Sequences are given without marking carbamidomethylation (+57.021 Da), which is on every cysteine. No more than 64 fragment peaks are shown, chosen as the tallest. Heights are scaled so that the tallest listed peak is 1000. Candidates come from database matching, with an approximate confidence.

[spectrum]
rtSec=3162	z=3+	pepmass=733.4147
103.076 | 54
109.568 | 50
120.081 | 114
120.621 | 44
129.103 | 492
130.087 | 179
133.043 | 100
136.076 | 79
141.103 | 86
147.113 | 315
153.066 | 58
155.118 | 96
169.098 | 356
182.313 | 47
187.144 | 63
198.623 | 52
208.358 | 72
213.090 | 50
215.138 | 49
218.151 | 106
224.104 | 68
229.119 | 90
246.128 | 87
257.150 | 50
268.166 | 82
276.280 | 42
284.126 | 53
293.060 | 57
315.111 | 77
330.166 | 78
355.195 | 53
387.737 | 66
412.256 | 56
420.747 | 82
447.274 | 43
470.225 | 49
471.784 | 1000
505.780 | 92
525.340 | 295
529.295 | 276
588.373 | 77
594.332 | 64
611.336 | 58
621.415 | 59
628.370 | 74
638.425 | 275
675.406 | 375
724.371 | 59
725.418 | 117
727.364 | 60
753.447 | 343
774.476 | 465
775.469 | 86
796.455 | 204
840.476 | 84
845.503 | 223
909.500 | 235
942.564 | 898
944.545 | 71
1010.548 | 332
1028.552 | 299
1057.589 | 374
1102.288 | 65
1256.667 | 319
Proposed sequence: [Delta:H(2)C(2)]-KGSLLIDSSTIDPAVSKELAK (likely, 70%)
Marked peaks: 129.10 (y1-H2O), 130.09 (y1-NH3), 141.10 (internal PA-CO), 147.11 (y1), 155.12 (b1), 169.10 (internal PA), 187.14 (internal TI-CO), 215.14 (internal TI), 218.15 (y2), 229.12 (internal ID), 268.17 (internal PAV), 284.13 (internal DPA), 330.17 (internal TID), 355.20 (internal PAVS), 387.74 (y7++), 412.26 (b4), 420.75 (b8++), 471.78 (y9++), 505.78 (b10-H2O++), 525.34 (b5), 529.30 (y10++), 588.37 (y5), 638.43 (b6), 675.41 (y6), 753.45 (b7), 774.48 (y7), 840.48 (b8), 845.50 (y8), 909.50 (b9-H2O), 942.56 (y9), 1010.55 (b10-H2O), 1028.55 (b10), 1057.59 (y10), 1256.67 (b12)

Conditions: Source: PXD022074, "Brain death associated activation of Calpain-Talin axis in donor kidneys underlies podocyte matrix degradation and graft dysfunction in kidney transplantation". The sample was taken from Homo sapiens. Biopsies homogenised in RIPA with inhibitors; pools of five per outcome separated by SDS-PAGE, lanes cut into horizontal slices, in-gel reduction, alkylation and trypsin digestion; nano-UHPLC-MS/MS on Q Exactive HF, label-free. Sample conditions: run type: fraction series; material: kidney cortex biopsy, pooled; fraction: gel slice 17. Digestion: trypsin. Instrument used: Q Exactive HF.